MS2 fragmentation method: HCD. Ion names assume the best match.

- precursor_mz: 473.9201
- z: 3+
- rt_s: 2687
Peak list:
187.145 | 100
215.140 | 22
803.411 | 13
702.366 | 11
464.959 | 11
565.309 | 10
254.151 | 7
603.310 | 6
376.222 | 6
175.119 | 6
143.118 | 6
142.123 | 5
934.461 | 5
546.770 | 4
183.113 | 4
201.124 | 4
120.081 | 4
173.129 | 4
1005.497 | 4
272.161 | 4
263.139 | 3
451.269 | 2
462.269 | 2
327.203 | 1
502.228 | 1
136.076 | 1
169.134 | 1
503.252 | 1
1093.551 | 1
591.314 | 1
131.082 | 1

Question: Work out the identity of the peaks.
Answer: y1 at 175.119; y3 at 451.269; y4 at 565.309; y5 at 702.366; y6 at 803.411; y7 at 934.461; y8 at 1005.497; y8 2+ at 503.252; y9 2+ at 546.770; y10 2+ at 603.310; b2 at 215.140; a2 at 187.145; internal IS-CO at 173.129; internal IS-H2O at 183.113; internal IS at 201.124; internal ISA-H2O at 254.151; internal ISA at 272.161; immonium Y at 136.076

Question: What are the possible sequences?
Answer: {"TIISAMTHNYLR": 0.99}

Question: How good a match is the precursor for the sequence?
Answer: Referenced to the computed m/z of 473.9186, the error is +3.1 ppm.

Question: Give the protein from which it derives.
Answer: Inactive polypeptide N-acetylgalactosaminyltransferase-like protein 5 (GALNTL5, Q7Z4T8), residues 371 to 382.

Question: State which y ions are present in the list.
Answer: y1, y3, y4, y5, y6, y7, y8, y9 and y10.

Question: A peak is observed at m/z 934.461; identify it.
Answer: Assignment for m/z 934.461: y7, i.e. the last 7 residues (MTHNYLR), charge 1+.